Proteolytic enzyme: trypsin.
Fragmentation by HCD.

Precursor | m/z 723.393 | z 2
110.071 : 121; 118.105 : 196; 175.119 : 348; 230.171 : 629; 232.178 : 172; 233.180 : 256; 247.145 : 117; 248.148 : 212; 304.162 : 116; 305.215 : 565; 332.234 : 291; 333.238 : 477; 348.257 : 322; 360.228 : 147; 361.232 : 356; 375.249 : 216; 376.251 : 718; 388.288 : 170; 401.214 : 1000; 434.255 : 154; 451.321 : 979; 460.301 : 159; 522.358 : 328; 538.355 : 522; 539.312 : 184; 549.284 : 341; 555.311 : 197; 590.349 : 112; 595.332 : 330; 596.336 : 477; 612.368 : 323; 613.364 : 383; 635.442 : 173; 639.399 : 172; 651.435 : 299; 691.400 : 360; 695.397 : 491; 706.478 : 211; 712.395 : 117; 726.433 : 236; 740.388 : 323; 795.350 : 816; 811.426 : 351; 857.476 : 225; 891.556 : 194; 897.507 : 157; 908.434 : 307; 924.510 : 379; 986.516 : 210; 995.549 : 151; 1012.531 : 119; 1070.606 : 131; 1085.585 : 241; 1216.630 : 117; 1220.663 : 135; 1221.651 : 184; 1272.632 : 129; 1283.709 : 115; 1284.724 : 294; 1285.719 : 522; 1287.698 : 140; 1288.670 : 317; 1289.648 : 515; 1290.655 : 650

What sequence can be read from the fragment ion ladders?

The precursor sits at m/z 723.393 with charge 2+, so the neutral mass is 1444.771 Da.

Beginning at water plus a proton (19.018), read the y ions from the C-terminus:
y1 451.321: +432.303 = K(+304.21)
y2 538.355: +87.034 = S
y3 651.435: +113.080 = L/I
y5 897.507: +246.072 = a gap, perhaps D + M
y6 1012.531: +115.024 = D
The gap from the last y ion to the whole peptide (MH+) is 433.25, which corresponds to E with the terminal +304.21

From a start of one proton (1.007), the b ions read from the N-terminal end:
b1 434.255: +433.248 = E with the terminal +304.21
b2 549.284: +115.029 = D
b4 795.350: +246.066 = a gap, perhaps D + M
b5 908.434: +113.084 = L/I
Remainder from the last b ion to MH+ minus water: 519.33 = a gap, perhaps K(+304.21) + S

From these steps alone: [TMTpro]-ED[246.066 Da]LSK[TMTpro]. Mass does not tell L from I, so L stands for either.

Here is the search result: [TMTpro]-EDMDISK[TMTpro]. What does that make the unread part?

246.066 Da is MD, whose residues add up to 246.067.
Whole peptide: calculated 1444.773 Da, measured 1444.771.

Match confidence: 0.99
Explained peaks: whole tag at 305.22; b1 at 434.26; y1 at 451.32; y2 at 538.36; b2 at 549.28; y3 at 651.44; b4 at 795.35; y5 at 897.51; b5 at 908.43; y6 at 1012.53